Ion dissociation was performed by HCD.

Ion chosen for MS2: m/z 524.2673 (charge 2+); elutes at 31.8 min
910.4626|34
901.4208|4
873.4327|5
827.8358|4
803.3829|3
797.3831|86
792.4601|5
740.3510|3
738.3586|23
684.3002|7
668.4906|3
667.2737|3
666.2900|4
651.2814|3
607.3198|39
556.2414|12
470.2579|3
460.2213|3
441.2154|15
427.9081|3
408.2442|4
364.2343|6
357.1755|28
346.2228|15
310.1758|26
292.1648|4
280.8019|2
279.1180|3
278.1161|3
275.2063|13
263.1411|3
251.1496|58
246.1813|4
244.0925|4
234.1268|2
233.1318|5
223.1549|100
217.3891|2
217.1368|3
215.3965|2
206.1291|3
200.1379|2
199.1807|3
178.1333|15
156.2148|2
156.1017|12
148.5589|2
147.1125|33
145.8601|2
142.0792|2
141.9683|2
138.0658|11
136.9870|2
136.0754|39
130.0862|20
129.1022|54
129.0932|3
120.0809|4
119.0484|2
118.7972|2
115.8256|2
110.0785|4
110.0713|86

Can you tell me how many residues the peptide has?
8 amino acid residues.

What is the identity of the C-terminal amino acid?
Residue: lysine (K).

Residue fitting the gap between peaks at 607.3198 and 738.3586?
Peak-to-peak difference 131.0388; matches methionine (M), residue mass 131.0405.

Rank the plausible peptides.
HILQDMYK
Assignment confidence: confident

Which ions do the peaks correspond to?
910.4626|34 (y7)
901.4208|4 (b7)
873.4327|5 (unknown)
827.8358|4 (unknown)
803.3829|3 (unknown)
797.3831|86 (y6)
792.4601|5 (unknown)
740.3510|3 (unknown)
738.3586|23 (b6)
684.3002|7 (y5)
668.4906|3 (unknown)
667.2737|3 (y5-NH3)
666.2900|4 (y5-H2O)
651.2814|3 (unknown)
607.3198|39 (b5)
556.2414|12 (y4)
470.2579|3 (int(ILQD))
460.2213|3 (unknown)
441.2154|15 (y3)
427.9081|3 (unknown)
408.2442|4 (unknown)
364.2343|6 (b3)
357.1755|28 (int(LQD))
346.2228|15 (b3-H2O)
310.1758|26 (y2)
292.1648|4 (y2-H2O)
280.8019|2 (unknown)
279.1180|3 (unknown)
278.1161|3 (unknown)
275.2063|13 (unknown)
263.1411|3 (unknown)
251.1496|58 (b2)
246.1813|4 (unknown)
244.0925|4 (int(QD))
234.1268|2 (unknown)
233.1318|5 (unknown)
223.1549|100 (a2)
217.3891|2 (unknown)
217.1368|3 (unknown)
215.3965|2 (unknown)
206.1291|3 (unknown)
200.1379|2 (unknown)
199.1807|3 (unknown)
178.1333|15 (unknown)
156.2148|2 (unknown)
156.1017|12 (unknown)
148.5589|2 (unknown)
147.1125|33 (y1)
145.8601|2 (unknown)
142.0792|2 (unknown)
141.9683|2 (unknown)
138.0658|11 (unknown)
136.9870|2 (unknown)
136.0754|39 (imm(Y))
130.0862|20 (y1-NH3)
129.1022|54 (y1-H2O)
129.0932|3 (unknown)
120.0809|4 (unknown)
119.0484|2 (unknown)
118.7972|2 (unknown)
115.8256|2 (unknown)
110.0785|4 (unknown)
110.0713|86 (imm(H))

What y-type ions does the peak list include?
y1, y2, y3, y4, y5, y6 and y7.

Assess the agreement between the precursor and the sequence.
Theoretical m/z = 524.2682, thus error = -1.8 ppm.

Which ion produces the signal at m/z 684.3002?
m/z 684.3002 is assigned as y5, that is, the last 5 residues (QDMYK), charge 1+.

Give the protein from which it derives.
THUMP domain-containing protein 1 (THUMPD1, Q9NXG2), residues 143 to 150.